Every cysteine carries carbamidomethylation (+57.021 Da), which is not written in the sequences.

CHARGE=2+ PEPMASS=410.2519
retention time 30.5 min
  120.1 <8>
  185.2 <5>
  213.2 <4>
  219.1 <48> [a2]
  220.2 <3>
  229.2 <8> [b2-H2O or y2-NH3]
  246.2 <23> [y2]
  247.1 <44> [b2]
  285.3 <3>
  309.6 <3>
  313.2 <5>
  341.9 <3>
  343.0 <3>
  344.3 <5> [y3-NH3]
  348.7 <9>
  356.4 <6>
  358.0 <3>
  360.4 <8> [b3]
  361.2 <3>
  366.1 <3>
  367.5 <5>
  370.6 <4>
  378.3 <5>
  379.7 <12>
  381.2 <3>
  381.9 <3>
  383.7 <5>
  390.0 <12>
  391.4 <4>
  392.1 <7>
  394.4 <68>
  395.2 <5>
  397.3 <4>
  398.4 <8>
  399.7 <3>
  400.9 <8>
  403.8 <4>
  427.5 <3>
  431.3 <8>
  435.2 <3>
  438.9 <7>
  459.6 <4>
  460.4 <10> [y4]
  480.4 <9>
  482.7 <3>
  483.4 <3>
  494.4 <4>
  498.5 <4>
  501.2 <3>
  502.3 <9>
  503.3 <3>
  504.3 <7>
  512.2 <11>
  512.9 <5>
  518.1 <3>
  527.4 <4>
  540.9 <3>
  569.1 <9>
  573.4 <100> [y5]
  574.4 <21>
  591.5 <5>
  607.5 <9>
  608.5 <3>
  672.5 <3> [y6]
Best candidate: FVLVDVK, confident
Monoisotopic mass: 818.4902 Da; Precursor mass error: -1.1 ppm; Intensity explained: 41%; Backbone bonds with an ion: 4 of 6; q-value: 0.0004; Protein match: ATP-dependent RNA helicase (Tb10.6k15.3650, Q38AQ5); Location: 302-308; Stretches of unproven order: V4-D5, V6-K7

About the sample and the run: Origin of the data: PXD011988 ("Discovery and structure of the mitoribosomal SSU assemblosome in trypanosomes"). Taxonomy: Trypanosoma brucei brucei TREU927. Digestion was done with trypsin. Mass spectrometer: LTQ Orbitrap Elite. Fragment tolerance: 0.5 m/z.